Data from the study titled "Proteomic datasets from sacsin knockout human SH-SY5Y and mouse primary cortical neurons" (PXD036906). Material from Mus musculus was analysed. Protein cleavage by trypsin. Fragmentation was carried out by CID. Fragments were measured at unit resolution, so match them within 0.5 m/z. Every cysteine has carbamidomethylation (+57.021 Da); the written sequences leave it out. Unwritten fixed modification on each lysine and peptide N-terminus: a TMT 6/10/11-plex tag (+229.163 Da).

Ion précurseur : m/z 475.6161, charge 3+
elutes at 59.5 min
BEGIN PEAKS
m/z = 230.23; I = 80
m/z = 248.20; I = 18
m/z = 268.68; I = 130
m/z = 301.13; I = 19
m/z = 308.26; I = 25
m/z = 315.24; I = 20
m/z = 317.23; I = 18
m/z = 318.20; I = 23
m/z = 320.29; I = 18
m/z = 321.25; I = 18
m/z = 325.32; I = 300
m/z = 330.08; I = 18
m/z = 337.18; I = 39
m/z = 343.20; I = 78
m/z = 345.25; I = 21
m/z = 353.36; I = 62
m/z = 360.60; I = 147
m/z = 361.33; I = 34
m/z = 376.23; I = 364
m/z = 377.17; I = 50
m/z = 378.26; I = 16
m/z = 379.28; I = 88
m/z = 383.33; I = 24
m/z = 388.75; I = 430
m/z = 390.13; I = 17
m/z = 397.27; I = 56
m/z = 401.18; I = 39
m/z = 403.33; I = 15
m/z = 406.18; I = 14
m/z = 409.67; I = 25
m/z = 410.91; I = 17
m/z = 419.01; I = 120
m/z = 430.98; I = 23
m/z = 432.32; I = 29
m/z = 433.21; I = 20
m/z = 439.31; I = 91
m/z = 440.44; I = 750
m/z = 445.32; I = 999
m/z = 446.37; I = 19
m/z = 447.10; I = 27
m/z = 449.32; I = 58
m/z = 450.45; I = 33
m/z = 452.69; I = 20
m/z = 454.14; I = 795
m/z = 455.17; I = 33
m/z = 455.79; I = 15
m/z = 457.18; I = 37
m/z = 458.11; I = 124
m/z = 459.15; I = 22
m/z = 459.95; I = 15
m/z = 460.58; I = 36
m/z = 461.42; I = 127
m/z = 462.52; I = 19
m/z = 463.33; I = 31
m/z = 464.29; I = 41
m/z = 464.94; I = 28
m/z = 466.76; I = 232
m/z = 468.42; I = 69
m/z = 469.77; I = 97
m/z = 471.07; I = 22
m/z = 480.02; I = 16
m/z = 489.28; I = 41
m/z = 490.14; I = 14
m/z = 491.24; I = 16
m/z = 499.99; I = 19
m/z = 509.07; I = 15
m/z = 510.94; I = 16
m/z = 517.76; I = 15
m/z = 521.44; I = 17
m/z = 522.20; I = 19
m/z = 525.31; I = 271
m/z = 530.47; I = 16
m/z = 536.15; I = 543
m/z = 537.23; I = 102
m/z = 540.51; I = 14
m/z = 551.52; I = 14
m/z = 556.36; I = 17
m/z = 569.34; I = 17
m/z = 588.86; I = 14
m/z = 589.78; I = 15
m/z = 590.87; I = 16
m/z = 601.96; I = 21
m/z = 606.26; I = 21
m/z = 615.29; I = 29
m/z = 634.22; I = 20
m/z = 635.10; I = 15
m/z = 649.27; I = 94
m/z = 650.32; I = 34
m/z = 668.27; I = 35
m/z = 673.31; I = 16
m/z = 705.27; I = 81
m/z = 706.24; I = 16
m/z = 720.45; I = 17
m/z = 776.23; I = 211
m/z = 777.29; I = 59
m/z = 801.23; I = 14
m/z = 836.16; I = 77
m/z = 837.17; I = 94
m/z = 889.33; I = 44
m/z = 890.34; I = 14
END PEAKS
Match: GFTIGAICK - 0.99
Formula: C59[13C]8H111N13[15N]2O16S
Explained intensity: 44%
Backbone bonds with an ion: 4 of 8
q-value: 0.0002
From protein: Porphobilinogen deaminase (Hmbs, P22907)
Position in protein: 107-115
Taxon: Mus musculus
Neutral mass: 1423.826 Da
Labelled peaks: y2++ at 268.68, y4++ at 360.60, y1 at 376.23, y1 isotope at 377.17, b6++ at 388.75, b7++ at 445.32, prec-H2O+++ at 469.77, b8++ at 525.31, y2 at 536.15, y2 isotope at 537.23, y3 at 649.27, y3 isotope at 650.32, b5 at 705.27, b5 isotope at 706.24, b6 at 776.23, b7 at 889.33